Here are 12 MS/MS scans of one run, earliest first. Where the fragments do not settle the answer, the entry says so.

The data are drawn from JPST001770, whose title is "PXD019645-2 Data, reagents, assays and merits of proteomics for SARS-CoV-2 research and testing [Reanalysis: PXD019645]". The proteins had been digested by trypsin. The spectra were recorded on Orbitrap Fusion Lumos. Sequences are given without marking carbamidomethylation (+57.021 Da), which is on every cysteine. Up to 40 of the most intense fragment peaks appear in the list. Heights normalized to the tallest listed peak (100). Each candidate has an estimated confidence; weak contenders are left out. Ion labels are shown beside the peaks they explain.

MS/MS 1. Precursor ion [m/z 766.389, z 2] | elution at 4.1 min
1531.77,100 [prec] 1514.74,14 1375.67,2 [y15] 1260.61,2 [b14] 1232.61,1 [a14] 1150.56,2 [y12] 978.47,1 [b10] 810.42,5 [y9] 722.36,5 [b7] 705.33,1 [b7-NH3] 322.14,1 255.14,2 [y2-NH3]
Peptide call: RGPAPQDQAGPGGAPR (confidence 0.90)
Modified residues: none; Calculated mass: 1530.7651 Da; Backbone bonds with an ion: 5 of 15; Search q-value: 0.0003

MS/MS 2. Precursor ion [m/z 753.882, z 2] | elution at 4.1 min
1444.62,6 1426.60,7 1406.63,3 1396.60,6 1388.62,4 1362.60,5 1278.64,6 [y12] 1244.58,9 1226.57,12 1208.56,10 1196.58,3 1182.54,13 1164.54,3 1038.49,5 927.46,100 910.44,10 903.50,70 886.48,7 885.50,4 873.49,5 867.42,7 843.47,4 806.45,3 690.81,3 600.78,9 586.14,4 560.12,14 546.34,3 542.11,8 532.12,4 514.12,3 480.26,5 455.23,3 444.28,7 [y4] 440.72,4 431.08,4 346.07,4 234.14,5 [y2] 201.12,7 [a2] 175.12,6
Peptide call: EVSSSEGIHHPISK (confidence 0.60); or other (confidence 0.40)

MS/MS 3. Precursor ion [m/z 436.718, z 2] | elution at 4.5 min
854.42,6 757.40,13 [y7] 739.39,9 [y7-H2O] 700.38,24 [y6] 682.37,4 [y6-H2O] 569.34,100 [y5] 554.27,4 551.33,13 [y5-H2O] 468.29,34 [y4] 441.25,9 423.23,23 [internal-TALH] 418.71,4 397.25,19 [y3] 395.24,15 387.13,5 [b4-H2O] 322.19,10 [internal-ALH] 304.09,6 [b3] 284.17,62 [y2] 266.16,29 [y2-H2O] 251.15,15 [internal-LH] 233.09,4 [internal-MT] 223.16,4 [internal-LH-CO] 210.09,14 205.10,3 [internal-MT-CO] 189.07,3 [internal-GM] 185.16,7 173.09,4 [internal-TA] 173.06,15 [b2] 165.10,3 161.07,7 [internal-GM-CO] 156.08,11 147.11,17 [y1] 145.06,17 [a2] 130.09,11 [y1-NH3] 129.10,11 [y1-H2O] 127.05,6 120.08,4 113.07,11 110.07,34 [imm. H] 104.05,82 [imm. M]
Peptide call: DGMTALHK (confidence 0.99)
Modified residues: none; Calculated mass: 871.4222 Da; Backbone bonds with an ion: 7 of 7; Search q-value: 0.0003

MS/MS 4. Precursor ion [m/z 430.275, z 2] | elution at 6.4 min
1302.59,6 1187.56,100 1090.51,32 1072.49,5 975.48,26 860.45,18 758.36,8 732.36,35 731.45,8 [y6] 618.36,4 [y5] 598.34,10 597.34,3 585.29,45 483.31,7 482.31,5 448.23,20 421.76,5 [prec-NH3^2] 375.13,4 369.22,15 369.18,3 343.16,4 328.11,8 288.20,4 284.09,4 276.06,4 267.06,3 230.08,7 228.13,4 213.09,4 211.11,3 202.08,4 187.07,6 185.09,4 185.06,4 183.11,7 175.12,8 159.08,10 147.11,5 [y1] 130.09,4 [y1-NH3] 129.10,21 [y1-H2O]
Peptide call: KIQLVMK (confidence 0.75); or KLVLMQK (confidence 0.15)

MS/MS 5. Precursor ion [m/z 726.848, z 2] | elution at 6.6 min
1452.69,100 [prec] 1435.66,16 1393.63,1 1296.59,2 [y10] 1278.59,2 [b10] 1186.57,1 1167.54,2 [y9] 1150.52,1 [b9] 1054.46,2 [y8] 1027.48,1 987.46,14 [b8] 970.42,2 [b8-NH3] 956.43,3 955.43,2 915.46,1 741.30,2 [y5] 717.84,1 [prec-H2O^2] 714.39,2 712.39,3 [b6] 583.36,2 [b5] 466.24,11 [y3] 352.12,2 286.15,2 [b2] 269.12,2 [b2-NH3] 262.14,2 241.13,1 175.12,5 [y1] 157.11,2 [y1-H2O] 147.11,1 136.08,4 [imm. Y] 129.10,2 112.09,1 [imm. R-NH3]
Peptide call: RELALECDYQR (confidence 0.99)
Modified residues: only the fixed ones; Calculated mass: 1451.6827 Da; Backbone bonds with an ion: 8 of 10; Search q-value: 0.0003

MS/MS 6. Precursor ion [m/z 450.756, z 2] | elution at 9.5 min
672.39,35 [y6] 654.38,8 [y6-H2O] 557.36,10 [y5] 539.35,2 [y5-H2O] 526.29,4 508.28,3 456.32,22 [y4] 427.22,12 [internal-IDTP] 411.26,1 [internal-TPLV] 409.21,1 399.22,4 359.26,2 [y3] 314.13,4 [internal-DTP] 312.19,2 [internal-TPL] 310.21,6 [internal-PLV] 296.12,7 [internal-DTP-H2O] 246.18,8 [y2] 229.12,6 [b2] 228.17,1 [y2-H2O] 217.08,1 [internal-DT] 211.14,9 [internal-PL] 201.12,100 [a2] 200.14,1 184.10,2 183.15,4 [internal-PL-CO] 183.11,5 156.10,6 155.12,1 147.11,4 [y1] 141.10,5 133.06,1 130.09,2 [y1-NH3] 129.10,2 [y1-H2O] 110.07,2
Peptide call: DIDTPLVK (confidence 0.99)
Modified residues: none; Calculated mass: 899.4964 Da; Backbone bonds with an ion: 6 of 7; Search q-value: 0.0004

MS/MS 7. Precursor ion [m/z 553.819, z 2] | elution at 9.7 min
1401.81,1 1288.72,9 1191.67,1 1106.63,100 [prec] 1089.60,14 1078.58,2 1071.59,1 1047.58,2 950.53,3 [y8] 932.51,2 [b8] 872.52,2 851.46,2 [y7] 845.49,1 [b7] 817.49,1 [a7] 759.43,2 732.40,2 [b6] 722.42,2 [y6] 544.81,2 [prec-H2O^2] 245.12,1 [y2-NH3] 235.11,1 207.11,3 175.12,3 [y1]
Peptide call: RVELFSLSR (confidence 0.90)
Modified residues: none; Calculated mass: 1105.6244 Da; Backbone bonds with an ion: 6 of 8; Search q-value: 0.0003

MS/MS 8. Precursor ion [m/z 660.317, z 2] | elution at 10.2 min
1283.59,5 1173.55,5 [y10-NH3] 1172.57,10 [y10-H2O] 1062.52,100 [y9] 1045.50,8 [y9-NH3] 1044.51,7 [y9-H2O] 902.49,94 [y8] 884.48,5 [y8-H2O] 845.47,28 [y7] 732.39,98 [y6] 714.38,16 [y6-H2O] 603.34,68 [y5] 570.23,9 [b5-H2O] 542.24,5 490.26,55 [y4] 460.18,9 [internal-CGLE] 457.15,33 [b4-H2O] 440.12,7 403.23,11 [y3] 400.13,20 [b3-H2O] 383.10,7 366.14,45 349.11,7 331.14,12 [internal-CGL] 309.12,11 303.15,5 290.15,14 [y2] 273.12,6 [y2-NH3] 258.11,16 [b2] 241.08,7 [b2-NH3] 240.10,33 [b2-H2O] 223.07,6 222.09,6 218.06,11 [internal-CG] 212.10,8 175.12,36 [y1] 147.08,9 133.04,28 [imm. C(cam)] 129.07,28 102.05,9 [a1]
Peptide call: EQCGLELSIDR (confidence 0.99)
Modified residues: only the fixed ones; Calculated mass: 1318.6187 Da; Backbone bonds with an ion: 9 of 10; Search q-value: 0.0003

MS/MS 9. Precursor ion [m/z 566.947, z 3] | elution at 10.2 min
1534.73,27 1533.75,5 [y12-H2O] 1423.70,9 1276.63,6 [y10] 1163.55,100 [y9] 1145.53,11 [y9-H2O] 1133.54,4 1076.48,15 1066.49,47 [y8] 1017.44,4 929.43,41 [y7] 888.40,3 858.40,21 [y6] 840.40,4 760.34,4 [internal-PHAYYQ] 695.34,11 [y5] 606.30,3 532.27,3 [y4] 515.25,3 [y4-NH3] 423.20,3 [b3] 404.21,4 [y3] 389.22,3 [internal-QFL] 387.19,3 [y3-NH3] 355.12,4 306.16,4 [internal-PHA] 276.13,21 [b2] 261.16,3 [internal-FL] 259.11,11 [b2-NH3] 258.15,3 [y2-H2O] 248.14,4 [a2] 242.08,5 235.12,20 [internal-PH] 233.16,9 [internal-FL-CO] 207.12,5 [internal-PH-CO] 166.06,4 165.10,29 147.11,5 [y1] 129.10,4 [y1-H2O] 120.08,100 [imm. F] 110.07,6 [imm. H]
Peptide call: FQFLPHAYYQQEK (confidence 0.99)
Modified residues: none; Calculated mass: 1697.8202 Da; Backbone bonds with an ion: 10 of 12; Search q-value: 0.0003

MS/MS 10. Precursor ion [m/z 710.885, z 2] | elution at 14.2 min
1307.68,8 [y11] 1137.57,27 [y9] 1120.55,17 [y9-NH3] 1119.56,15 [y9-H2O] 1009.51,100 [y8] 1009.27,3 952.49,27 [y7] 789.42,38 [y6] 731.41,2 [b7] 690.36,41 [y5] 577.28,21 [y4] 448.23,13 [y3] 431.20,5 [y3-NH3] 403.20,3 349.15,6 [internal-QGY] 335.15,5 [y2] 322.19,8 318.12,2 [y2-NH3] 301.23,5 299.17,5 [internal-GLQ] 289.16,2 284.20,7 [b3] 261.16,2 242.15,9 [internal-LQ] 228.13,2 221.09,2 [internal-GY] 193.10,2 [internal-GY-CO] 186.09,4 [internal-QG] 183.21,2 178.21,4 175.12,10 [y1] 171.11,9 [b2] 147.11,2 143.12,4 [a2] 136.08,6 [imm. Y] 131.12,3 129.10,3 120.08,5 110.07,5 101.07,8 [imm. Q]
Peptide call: LGLQGYVLELCR (confidence 0.99)
Modified residues: only the fixed ones; Calculated mass: 1419.7544 Da; Backbone bonds with an ion: 11 of 11; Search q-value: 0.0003

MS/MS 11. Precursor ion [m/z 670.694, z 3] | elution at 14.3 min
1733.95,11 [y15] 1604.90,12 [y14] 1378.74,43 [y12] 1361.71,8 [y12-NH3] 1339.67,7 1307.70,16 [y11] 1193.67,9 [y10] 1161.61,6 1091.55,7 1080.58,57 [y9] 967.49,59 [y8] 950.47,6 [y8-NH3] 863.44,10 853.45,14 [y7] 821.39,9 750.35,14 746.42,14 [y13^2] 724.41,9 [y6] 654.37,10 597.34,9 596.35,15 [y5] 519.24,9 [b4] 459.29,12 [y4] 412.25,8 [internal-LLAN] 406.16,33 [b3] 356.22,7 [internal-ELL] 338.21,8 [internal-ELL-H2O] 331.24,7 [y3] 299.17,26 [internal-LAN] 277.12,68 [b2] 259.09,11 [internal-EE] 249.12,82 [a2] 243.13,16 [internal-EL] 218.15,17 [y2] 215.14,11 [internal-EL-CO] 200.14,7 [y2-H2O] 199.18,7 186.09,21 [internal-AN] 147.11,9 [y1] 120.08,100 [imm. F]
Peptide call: FEELLANLLNEQHQIAK (confidence 0.99)
Modified residues: none; Calculated mass: 2009.0582 Da; Backbone bonds with an ion: 15 of 16; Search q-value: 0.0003

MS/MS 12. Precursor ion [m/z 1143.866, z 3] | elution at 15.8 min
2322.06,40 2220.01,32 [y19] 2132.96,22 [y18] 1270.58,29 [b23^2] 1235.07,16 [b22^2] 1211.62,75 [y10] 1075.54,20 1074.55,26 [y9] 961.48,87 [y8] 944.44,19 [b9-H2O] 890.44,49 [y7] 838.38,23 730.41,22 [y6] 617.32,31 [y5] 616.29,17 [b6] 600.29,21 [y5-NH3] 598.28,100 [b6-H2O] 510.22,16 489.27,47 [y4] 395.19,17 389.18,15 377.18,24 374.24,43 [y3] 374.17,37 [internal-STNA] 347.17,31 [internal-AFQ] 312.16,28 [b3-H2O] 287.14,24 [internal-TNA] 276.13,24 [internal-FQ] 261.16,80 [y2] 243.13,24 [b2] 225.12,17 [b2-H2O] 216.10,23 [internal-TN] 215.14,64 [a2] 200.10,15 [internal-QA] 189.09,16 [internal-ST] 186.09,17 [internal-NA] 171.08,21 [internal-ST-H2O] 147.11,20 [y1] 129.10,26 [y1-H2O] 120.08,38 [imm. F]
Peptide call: ELSTNAFQAFTSGNYDACLQHLACLQDINK (confidence 0.90)
Modified residues: only the fixed ones; Calculated mass: 3428.5765 Da; Backbone bonds with an ion: 14 of 29; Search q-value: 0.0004